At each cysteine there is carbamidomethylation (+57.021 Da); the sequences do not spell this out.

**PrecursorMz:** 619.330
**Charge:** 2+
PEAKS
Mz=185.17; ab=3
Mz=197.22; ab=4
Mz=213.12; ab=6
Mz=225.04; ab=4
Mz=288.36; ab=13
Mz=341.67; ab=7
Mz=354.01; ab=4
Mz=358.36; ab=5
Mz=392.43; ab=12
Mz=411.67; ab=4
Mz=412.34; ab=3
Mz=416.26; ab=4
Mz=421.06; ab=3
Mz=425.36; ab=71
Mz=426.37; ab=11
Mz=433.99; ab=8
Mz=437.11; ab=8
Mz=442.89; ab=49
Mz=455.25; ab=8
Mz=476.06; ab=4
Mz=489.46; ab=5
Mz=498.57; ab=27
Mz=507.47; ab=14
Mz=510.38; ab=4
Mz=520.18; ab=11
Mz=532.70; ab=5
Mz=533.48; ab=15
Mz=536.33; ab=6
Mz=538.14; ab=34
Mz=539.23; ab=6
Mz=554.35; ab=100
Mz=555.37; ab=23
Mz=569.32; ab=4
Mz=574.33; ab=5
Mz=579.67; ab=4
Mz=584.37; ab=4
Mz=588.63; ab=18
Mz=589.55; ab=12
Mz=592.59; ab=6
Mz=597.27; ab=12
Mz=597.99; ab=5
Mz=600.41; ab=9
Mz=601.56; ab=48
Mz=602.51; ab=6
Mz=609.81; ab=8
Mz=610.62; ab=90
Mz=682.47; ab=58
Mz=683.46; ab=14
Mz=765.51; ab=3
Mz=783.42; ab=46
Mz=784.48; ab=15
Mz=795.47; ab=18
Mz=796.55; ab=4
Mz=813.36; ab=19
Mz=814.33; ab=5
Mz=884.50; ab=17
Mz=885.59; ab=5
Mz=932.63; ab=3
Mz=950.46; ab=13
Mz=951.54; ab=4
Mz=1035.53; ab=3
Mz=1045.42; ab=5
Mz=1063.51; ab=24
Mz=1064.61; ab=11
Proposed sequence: (pyro)-QIETTKEHIR
Confidence: very strong
Chemical formula: C53H88N16O18
Bond coverage: 8 of 9
Protein match: RNA helicase (OsJ_05035, B9F1R2)
Location: 735-744
Observed mass: 1236.645 Da
Residues the ladder does not order: Q1-I2
Interpreted peaks: a2 (197.22) | b2 (225.04) | y2 (288.36) | y5++ (341.67) | y6++ (392.43) | y3 (425.36) | y3 iso1 (426.37) | y7-H2O++ (433.99) | b4-H2O (437.11) | y7++ (442.89) | b4 (455.25) | y8++ (507.47) | y4-H2O (536.33) | y4 (554.35) | y4 iso1 (555.37) | prec-H2O++ (610.62) | y5 (682.47) | y5 iso1 (683.46) | y6-H2O (765.51) | y6 (783.42) | y6 iso1 (784.48) | b7-H2O (795.47) | b7-H2O iso1 (796.55) | b7 (813.36) | b7 iso1 (814.33) | y7 (884.50) | y7 iso1 (885.59) | b8 (950.46) | b8 iso1 (951.54) | a9 (1035.53) | b9 (1063.51) | b9 iso1 (1064.61)

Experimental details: Taxonomy: Oryza sativa. Experimental condition: material: undifferentiated cultured cells; extract: tryptic digest. The protein sample was treated with trypsin for digestion. Measurements were performed with LTQ Orbitrap as the instrument. Fragments were measured at unit resolution, so match them within 0.5 m/z.